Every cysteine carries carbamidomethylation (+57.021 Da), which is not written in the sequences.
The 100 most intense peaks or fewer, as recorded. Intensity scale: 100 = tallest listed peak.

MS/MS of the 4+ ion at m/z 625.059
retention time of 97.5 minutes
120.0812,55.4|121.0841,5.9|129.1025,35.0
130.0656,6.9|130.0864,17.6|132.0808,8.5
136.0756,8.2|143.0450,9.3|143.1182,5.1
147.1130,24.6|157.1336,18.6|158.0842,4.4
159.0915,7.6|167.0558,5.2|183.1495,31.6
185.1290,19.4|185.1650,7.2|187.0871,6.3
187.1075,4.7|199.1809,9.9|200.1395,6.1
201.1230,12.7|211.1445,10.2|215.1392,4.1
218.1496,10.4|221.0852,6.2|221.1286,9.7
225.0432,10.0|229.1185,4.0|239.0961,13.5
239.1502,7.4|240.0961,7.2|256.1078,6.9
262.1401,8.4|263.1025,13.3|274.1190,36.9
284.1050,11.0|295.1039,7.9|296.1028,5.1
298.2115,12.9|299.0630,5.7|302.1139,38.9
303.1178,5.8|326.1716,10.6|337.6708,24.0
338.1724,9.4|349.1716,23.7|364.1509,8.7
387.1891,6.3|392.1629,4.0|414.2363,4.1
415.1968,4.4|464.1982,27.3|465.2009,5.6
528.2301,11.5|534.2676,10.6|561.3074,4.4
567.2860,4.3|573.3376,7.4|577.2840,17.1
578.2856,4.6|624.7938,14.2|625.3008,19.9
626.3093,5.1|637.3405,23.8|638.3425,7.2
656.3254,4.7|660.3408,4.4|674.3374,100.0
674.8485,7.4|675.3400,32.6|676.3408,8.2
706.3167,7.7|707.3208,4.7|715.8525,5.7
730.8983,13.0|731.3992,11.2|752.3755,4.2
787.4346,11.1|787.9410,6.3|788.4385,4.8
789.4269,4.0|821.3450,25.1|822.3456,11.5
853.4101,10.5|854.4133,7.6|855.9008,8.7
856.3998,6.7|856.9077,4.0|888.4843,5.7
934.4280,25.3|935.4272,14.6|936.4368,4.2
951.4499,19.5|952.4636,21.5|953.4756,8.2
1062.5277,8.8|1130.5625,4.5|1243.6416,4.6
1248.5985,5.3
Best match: VRYDGDDLKADVTFDLPIDSDK (confidence 99%)
Modified residues: none; Formula: C109H169N27O40; Theoretical neutral mass: 2496.2020 Da; Share of listed intensity explained: 57%; Precursor neutral mass: 2496.207 Da; Order not shown by the fragments: V1-D4, G5-D6, V12-D15
Fragment matches: 120.08 [b2-NH3 2+] | 129.10 [y1-H2O] | 130.09 [y1-NH3] | 136.08 [imm. Y] | 147.11 [y1] | 183.15 [internal-LP-CO] | 200.14 [internal-KA] | 201.12 [internal-VT] | 211.14 [internal-LP] | 229.12 [internal-DL] | 239.15 [b2-NH3] | 262.14 [y2] | 263.10 [internal-FD] | 326.17 [internal-DLP] | 337.67 [y6 2+] | 338.17 [y6 2+ isotope] | 349.17 [y3] | 364.15 [internal-TFD] | 387.19 [internal-ADVT] | 414.24 [internal-KADV] | 464.20 [y4] | 465.20 [y4 isotope] | 528.23 [internal-PIDSD] | 534.27 [b4] | 567.29 [b10 2+] | 577.28 [y5] | 578.29 [y5 isotope] | 656.33 [y6-H2O] | 674.34 [y6] | 675.34 [y6 isotope] | 676.34 [y6 2nd isotope] | 706.32 [b6] | 707.32 [b6 isotope] | 715.85 [b13-H2O 2+] | 821.35 [b7] | 822.35 [b7 isotope] | 855.90 [b15 2+] | 856.40 [b15 2+ isotope] | 856.91 [b15 2+ 2nd isotope] | 934.43 [b8] | 935.43 [b8 isotope] | 936.44 [b8 2nd isotope] | 952.46 [b17-NH3 2+] | 1062.53 [b9] | 1248.60 [b11]

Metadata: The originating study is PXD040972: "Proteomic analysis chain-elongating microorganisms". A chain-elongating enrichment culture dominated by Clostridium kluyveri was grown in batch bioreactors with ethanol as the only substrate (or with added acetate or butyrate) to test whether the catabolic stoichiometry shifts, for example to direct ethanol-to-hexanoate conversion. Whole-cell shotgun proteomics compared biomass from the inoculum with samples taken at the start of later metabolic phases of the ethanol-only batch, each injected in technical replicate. Sample conditions: organism: Clostridium kluyveri-dominated enrichment culture; material: cell pellet; medium: mineral medium. Digested with trypsin. Instrument: Q Exactive; fragmentation: HCD.